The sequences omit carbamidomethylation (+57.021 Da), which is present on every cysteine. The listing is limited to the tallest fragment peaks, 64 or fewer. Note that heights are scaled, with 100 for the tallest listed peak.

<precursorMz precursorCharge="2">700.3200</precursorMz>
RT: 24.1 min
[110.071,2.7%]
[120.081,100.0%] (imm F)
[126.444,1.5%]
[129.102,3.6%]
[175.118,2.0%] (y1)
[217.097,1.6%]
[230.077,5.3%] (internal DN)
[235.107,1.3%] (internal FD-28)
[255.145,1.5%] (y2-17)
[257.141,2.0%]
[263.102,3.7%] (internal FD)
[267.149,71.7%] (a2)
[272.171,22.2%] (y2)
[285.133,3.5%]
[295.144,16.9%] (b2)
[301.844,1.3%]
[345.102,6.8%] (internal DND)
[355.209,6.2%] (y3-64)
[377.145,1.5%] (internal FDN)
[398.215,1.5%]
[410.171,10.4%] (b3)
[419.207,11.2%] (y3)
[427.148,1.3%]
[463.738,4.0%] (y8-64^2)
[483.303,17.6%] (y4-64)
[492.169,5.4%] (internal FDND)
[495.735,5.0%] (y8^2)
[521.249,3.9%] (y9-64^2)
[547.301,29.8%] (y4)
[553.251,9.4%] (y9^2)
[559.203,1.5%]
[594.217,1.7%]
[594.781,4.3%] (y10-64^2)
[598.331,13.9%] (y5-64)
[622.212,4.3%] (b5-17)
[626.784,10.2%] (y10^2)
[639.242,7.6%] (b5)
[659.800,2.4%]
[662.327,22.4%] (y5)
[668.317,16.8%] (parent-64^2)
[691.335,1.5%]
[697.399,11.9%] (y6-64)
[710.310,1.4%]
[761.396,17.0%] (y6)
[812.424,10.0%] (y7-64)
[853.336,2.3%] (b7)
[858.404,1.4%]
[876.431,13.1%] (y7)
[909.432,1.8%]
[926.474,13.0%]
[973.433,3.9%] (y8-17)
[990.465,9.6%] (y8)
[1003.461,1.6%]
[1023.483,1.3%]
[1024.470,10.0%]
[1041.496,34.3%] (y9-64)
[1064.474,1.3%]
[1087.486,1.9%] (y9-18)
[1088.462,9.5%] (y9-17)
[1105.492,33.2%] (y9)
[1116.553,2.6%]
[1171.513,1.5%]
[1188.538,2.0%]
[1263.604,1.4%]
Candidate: FFDNDVDKM(ox)PR
Certainty: 99%
Monoisotopic mass: 1398.6238 Da
Precursor mass error: +1.2 ppm
Share of listed intensity explained: 90%
Bond coverage: 10 of 10
Protein match: glucosamine-6-phosphate deaminase (SMACR_03835, A0A8S8ZHP8)
Organism: Sordaria macrospora

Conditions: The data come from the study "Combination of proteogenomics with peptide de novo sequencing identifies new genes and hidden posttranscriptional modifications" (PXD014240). The origin of the sample is Sordaria macrospora. Experimental condition: strain: R19027 (wild type); genotype: wild type; genome: PRJNA391581; material: mycelium; time: 7 days; medium: BMM liquid medium; method: trypsin digestion, pH 8. Proteins were cut into peptides with trypsin.